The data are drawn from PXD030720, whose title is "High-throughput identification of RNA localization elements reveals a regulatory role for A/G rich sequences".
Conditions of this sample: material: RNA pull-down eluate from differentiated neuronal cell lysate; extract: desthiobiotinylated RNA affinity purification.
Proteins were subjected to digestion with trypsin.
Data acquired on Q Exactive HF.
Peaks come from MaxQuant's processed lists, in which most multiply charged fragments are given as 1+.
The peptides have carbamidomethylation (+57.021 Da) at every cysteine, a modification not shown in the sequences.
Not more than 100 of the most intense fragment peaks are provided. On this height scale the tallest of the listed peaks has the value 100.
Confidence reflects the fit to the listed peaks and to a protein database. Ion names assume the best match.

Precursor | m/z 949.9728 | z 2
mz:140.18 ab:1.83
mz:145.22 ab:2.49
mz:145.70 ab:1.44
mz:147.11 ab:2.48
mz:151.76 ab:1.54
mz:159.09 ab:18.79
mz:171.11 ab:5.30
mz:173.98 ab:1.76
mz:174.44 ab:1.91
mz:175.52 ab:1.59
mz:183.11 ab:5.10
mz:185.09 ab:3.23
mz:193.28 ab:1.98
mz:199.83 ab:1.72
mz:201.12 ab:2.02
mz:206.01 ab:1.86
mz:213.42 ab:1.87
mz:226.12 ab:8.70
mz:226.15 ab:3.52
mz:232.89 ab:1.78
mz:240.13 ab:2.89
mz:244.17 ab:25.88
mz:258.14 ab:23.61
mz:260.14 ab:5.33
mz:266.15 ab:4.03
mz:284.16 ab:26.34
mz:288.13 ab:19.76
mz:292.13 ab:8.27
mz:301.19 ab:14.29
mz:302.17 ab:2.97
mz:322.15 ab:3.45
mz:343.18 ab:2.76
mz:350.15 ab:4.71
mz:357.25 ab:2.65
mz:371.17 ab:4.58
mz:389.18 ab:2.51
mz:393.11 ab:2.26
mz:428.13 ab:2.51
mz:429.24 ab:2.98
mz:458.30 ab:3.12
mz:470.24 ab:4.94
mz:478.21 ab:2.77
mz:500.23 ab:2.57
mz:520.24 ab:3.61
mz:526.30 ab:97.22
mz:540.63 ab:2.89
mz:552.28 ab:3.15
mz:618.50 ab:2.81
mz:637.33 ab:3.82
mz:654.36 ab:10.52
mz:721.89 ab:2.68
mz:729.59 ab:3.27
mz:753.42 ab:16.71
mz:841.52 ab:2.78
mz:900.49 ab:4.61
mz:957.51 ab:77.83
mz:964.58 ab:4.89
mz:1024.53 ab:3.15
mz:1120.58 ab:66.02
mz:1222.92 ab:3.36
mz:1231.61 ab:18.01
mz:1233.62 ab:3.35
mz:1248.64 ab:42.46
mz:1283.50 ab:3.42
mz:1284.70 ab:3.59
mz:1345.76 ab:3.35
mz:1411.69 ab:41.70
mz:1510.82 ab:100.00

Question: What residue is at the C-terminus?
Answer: K (lysine).

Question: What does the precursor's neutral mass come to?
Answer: With 1.00728 as the proton mass, (m/z − 1.00728) × 2 = 1897.931 Da.

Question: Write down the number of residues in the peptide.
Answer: The peptide has 16 residues.

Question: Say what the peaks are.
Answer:
- y1 +K, 147.11
- y2 +P, 244.17
- y3 +G, 301.19
- y4 +Q, 429.24
- y5 +P, 526.30
- y6 +Q, 654.36
- y7 +V, 753.42
- y8 +F, 900.49
- y9 +G, 957.51
- y10 +Y, 1120.58
- y11 +Q, 1248.64
- y12 +Y, 1411.69
- b2 +VT, 201.12
- b3 +T, 302.17
- y2-H2O, 226.15
- y6-NH3, 637.33
- y10-NH3(2+), 552.28
- y11-NH3, 1231.61
- b2-H2O, 183.11
- b3-H2O, 284.16
- b4-H2O, 470.24
- internal-QP, 226.12
- internal-TW-CO, 260.14
- internal-TW, 288.13
- internal-YQ, 292.13
- internal-WY-CO, 322.15
- internal-WY, 350.15
- internal-TTW-H2O, 371.17
- internal-TTW, 389.18
- internal-WYQ, 478.21
- immonium W, 159.09

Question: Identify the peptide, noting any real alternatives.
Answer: VTTWYQYGFVQPQGPK (secure)

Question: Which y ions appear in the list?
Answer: y1, y2, y3, y4, y5, y6, y7, y8, y9, y10, y11 and y12.